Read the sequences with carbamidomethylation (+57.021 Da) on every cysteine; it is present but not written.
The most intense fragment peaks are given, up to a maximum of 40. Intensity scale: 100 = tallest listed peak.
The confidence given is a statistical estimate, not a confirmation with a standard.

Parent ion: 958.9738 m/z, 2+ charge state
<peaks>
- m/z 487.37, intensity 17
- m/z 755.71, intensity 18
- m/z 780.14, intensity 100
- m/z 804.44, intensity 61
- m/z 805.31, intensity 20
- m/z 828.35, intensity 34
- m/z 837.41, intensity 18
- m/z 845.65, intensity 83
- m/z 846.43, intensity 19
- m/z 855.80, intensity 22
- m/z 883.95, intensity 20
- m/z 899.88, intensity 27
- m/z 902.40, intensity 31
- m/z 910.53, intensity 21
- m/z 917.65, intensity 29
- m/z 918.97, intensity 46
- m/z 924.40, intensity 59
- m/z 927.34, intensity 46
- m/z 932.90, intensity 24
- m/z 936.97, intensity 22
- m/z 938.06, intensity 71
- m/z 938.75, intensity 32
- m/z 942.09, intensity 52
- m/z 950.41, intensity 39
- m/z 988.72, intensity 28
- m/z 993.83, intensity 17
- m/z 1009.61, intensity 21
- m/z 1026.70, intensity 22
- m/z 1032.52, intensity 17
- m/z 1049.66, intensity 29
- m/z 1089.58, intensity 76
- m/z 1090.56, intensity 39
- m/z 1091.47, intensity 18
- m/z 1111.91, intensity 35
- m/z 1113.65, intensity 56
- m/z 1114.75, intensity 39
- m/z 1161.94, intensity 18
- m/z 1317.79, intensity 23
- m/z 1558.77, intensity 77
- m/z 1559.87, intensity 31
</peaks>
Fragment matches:
mz,ion
487.37,y4
804.44,y7 +GEM
917.65,y8 +L
988.72,y9 +A
1089.58,y10 +T
1558.77,y14
780.14,y14 2+
845.65,y15 2+ +M
828.35,b7
1113.65,b10 +TAL
950.41,prec-H2O 2+
805.31,y7 iso1
1090.56,y10 iso1
1114.75,b10 iso1
1559.87,y14 iso1
Best match: VQMPCLVTALGEMNTPR
Confidence in the match: 0.90
Modified residues: only the fixed ones | Chemical formula: C80H137N23O25S3 | Calculated monoisotopic mass: 1915.9318 Da | Precursor error: +0.6 ppm | Explained intensity: 50% | Cleavages seen: 7 of 16 | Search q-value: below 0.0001 | Stretches of unproven order: V1-Q2, P4-V7, G11-M13, N14-R17

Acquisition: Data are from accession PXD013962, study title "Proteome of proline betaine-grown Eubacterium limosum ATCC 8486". The sample was prepared from Eubacterium limosum. The study asks which enzymes let the human gut acetogen Eubacterium limosum demethylate proline betaine to N-methyl proline. Cells grown on defined medium with proline betaine were profiled by proteomics, and the proteomes were compared with lactate-grown cells to find the proline betaine:tetrahydrofolate methyltransferase system. Conditions of this sample: strain: ATCC 8486; material: cells; medium: defined medium with 50 mM proline betaine; treatment: growth substrate proline betaine. The protein sample was treated with trypsin for digestion. Data acquired on Orbitrap Fusion. Expect fragment mass errors of up to 0.5 m/z.